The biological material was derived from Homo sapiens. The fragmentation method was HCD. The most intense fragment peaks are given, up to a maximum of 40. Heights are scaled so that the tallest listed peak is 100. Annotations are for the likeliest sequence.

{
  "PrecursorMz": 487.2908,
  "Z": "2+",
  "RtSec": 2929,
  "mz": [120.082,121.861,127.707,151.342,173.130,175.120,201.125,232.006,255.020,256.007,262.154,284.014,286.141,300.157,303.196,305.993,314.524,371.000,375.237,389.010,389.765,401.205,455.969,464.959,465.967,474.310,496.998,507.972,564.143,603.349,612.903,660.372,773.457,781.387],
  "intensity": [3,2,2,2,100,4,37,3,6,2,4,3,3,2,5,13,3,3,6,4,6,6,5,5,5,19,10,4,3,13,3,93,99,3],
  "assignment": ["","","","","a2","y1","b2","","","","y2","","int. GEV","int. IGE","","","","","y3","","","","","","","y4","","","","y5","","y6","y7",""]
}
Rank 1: SIIGEVLSR (confidence 0.99)
Modifications: none
Calculated monoisotopic mass: 972.5604 Da
Precursor error: +6.8 ppm
Explained intensity: 80%
Protein: Mitofusin-1 (MFN1, Q8IWA4)
Location: 65-73
Organism: Homo sapiens